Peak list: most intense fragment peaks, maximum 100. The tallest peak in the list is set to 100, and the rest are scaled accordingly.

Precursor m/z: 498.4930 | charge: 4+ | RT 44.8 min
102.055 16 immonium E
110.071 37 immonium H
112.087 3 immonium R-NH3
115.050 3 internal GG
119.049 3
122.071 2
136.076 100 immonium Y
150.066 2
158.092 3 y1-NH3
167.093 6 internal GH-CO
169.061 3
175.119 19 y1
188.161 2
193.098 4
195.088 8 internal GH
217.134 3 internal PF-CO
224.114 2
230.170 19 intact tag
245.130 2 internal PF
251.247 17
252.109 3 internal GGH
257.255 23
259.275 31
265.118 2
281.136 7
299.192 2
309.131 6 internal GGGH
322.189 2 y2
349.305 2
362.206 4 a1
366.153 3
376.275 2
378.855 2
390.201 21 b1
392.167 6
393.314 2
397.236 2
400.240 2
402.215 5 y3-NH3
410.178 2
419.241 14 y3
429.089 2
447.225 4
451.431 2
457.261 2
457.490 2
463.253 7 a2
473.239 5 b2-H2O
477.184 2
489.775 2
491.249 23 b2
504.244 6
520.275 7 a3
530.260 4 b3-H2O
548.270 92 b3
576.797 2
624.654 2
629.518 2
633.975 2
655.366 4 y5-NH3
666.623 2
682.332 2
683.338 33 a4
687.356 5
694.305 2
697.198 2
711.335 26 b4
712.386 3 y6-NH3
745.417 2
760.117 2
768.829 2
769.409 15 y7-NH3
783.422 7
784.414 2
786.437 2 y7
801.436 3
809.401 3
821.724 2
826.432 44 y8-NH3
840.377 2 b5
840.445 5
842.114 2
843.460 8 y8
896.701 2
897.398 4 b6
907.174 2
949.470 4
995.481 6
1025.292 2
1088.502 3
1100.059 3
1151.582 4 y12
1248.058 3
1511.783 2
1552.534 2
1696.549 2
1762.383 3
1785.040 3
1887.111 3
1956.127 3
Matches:
1. [+229.1629]-C[+57.0215]TGYEGGGHGGGPRPFR - 99%
Modifications: a TMT 6/10/11-plex tag on the N-terminus and carbamidomethylation on C1
Theoretical neutral mass: 1989.9431 Da
Error: -0.1 ppm
Intensity explained: 71%
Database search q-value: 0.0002
Source protein: Uncharacterized protein (MGAL_10B025067, A0A8B6BDZ2)
Protein positions: 47-63
Species: Mytilus galloprovincialis
Precursor neutral mass: 1989.943 Da
Residues the ladder does not order: G7-H9, G11-R14

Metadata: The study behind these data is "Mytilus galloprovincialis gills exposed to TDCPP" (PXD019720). The biological material was derived from Mytilus galloprovincialis. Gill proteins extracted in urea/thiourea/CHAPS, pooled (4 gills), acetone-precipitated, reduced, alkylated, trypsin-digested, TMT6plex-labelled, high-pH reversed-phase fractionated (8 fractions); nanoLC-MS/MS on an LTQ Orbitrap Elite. Conditions of this sample: run type: fraction series; material: gills; mixed conditions: control, solvent control (acetone) and TDCPP 10 µg/L at 7 and 28 days; extract: high pH reversed-phase peptide fraction; fraction: fraction 7. The protein sample was treated with trypsin for digestion. Acquisition instrument: LTQ Orbitrap Elite.